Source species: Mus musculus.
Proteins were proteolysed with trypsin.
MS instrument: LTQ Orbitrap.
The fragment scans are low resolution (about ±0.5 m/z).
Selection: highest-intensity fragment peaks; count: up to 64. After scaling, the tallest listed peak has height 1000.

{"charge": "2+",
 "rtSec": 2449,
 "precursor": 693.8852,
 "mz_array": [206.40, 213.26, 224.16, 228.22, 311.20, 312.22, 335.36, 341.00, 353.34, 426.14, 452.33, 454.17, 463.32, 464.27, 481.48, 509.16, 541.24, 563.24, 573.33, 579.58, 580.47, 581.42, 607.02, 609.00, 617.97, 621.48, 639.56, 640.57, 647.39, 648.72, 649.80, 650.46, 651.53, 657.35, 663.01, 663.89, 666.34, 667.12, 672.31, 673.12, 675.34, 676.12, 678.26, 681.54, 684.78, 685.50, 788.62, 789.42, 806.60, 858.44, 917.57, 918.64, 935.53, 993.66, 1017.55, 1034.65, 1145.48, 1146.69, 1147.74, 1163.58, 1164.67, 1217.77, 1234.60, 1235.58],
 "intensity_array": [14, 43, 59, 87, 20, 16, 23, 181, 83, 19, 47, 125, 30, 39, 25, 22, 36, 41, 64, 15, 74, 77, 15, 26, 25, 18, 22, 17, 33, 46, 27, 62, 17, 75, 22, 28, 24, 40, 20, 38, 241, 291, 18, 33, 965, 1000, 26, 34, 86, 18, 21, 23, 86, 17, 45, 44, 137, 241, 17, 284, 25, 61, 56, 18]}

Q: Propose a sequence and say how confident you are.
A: QISSLR[Label:13C(6)]DEVEAK[Label:13C(6)]
Est. probability: 0.99

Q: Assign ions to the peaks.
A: b3-H2O at 311.20 | y3-H2O at 335.36 | y3 at 353.34 | y4 at 452.33 | y5 at 581.42 | precursor-H2O(2+) at 684.78 | b7-H2O at 788.62 | b7-NH3 at 789.42 | b7 at 806.60 | b8-H2O at 917.57 | b8-NH3 at 918.64 | b8 at 935.53 | b9-NH3 at 1017.55 | b9 at 1034.65 | y10 at 1145.48 | b10-NH3 at 1146.69 | b10-NH3+i at 1147.74 | b10 at 1163.58 | b10+i at 1164.67 | b11-NH3 at 1217.77 | b11 at 1234.60 | b11+i at 1235.58

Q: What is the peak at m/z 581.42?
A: The identity of the m/z 581.42 peak is y5: the last 5 residues (EVEAK), charge 1+.

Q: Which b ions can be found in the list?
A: b7, b8, b9, b10 and b11.

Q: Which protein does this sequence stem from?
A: Kinesin-1 heavy chain (Kif5b, Q61768), residues 715 to 726.

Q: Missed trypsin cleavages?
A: Missed sites: 0.